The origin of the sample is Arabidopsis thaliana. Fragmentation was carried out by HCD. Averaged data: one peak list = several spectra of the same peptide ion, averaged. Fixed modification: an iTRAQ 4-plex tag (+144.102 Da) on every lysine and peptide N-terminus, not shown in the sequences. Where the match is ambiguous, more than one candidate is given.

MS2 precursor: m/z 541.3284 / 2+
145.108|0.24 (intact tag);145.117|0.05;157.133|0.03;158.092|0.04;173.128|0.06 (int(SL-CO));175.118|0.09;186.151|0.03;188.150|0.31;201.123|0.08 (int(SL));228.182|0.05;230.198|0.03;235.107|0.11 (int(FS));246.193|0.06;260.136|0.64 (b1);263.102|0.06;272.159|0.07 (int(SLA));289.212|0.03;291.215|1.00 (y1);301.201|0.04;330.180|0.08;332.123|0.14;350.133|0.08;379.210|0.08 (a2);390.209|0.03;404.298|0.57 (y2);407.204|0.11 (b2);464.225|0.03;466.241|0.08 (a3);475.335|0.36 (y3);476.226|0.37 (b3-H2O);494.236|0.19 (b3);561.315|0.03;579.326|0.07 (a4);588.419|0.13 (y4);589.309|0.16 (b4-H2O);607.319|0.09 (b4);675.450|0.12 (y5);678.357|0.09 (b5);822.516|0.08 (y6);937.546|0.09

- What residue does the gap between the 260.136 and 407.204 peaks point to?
  A gap of 147.068 fits phenylalanine (F), residue mass 147.068.

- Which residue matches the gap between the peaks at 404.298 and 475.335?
  They sit 71.037 apart, and that matches alanine (A) (residue mass 71.037).

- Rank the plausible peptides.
  DFSLALK
Posterior probability: 0.99
Other candidates: none found

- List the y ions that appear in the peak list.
  y1, y2, y3, y4, y5 and y6.

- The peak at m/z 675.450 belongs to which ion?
  m/z 675.450 corresponds to y5, i.e. the last 5 residues (SLALK), charge 1+.

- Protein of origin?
  Oxygen-evolving enhancer protein 3-2, chloroplastic (PSBQ2, Q41932), residues 110 to 116.

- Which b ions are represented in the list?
  b1, b2, b3, b4 and b5.